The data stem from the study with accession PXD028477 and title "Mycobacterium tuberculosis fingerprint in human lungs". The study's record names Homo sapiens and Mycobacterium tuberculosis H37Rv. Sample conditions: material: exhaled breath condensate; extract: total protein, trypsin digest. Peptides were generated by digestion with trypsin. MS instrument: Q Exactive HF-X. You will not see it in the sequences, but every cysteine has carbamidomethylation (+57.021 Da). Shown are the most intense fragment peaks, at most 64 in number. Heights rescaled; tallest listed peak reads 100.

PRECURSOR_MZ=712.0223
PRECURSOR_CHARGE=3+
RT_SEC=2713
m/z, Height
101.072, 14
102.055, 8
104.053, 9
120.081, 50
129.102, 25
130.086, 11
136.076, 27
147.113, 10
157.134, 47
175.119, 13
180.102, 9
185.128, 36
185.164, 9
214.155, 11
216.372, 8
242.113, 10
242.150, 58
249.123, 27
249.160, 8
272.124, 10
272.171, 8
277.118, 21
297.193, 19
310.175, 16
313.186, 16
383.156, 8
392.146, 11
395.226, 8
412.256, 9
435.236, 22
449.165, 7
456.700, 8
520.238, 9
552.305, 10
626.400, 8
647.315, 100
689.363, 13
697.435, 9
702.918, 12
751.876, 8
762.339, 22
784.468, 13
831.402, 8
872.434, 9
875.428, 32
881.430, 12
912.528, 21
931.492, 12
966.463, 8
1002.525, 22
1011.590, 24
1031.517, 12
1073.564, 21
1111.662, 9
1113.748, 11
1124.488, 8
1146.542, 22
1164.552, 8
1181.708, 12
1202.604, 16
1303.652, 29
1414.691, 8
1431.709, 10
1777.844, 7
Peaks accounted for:
147.113 y1 +K
310.175 y2 +Y
552.305 y4 +EI
689.363 y5 +H
931.492 y7 +EL
1002.525 y8 +A
1073.564 y9 +A
1202.604 y10 +E
1303.652 y11 +T
1431.709 y12 +Q
751.876 y13++ +A
881.430 y16++ +TGT
185.128 b2 +LA
242.150 b3 +G
831.402 b9
129.102 y1-H2O
130.086 y1-NH3
1414.691 y12-NH3
872.434 y16-H2O++
966.463 y18-H2O++
157.134 a2
214.155 a3
272.124 int(EAA)
101.072 Imm-Q
102.055 Imm-E
104.053 Imm-M
136.076 Imm-Y
Top hit: LAGMTGTAQTEAAELHEIYK
Certainty: 0.99
Monoisotopic mass: 2133.0412 Da
Precursor mass error: +1.8 ppm
Cleavages seen: 14 of 19
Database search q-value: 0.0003
Measured neutral mass: 2133.045 Da
Another precursor seems to contribute: FEDGVLDPDYPR [z=2] - y1 175.119, y2 272.171, b2 277.118, b3 392.146, y3 435.236, b4 449.165, y5 647.315, y6 762.339, y7 875.428, y9 1031.517, y10 1146.542